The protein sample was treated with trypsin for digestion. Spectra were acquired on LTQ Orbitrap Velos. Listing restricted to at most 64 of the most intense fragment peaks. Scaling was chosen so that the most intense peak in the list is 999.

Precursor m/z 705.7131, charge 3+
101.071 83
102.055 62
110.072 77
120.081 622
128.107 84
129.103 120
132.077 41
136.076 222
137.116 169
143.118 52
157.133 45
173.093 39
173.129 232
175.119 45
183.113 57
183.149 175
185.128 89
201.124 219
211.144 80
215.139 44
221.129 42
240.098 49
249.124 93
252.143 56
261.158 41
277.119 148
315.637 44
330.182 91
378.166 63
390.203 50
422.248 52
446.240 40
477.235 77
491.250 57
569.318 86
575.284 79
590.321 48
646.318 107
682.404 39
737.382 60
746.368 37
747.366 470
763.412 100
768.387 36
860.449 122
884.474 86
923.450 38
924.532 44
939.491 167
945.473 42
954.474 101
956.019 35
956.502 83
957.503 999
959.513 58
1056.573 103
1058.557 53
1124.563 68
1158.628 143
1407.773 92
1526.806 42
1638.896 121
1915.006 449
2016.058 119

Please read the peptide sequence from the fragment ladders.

Precursor record: m/z 705.7131 | charge 3+ | neutral mass 2114.117 Da.

y series read C-terminus first; origin at water plus a proton (19.018):
y1 185.128: +166.110 = R(+10.01)
y3 446.240: +261.112 = possibly F + N (order not shown)
y4 575.284: +129.044 = E
y5 646.318: +71.034 = A
y6 747.366: +101.048 = T
y7 860.449: +113.083 = L/I
y8 957.503: +97.054 = P
y9 1056.573: +99.070 = V
y ion 1638.896: +582.323 = a gap (residues unknown)
y ion 1915.006: +276.110 = possibly E + F (order not shown)
y ion 2016.058: +101.052 = T
Subtracting the last y ion from MH+: 99.07 = V

We read the b series from the N-terminus, starting from a proton (1.007):
b2 201.124: +200.117 = possibly L/I + S, or T + V (order not shown)
b4 477.235: +276.111 = possibly E + F (order not shown)
b5 590.321: +113.086 = L/I
b6 737.382: +147.061 = F
b ion 923.450: +186.068 = possibly W, or A + D, or E + G (order not shown)
b ion 1158.628: +235.178 = a gap (residues unknown)

Given the precursor mass, the b ion at 923.450 and the y ion at 1056.573 break bonds that are 136.11 apart: K(+8.01)

From these steps alone: VT[gap 276.111]LF[gap 186.068]K[Label:13C(6)15N(2)]VPLTAE[gap 261.112]R[Label:13C(6)15N(4)]. Any L could be I.

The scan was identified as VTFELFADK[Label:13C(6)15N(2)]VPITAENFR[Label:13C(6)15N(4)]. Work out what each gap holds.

276.111 Da is FE, whose residues add up to 276.111.
186.068 Da is AD, whose residues add up to 186.064.
261.112 Da is NF, whose residues add up to 261.111.
Whole peptide: calculated 2114.117 Da, measured 2114.117.

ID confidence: 0.99
Annotated peaks:
  102.06 immonium E
  120.08 immonium F
  173.09 int TA
  173.13 a2+
  183.11 b2-H2O+
  183.15 int PI-CO
  185.13 y1+
  201.12 b2+
  211.14 int PI
  215.14 int IT
  221.13 int TF-CO
  249.12 int TF
  252.14 int DK[Label:13C(6)15N(2)]
  261.16 int LF
  277.12 int FE
  330.18 b3-H2O+
  378.17 int TFE
  390.20 int FEL
  422.25 int ADK[Label:13C(6)15N(2)]V
  446.24 y3+
  477.24 b4+
  491.25 int TFEL
  575.28 y4+
  590.32 b5+
  646.32 y5+
  737.38 b6+
  747.37 y6+
  763.41 y13++
  860.45 y7+
  884.47 y15++
  923.45 b8+
  939.49 y8-H2O+
  957.50 y8+
  1056.57 y9+
  1158.63 b10+
  1638.90 y14+
  1915.01 y16+
  2016.06 y17+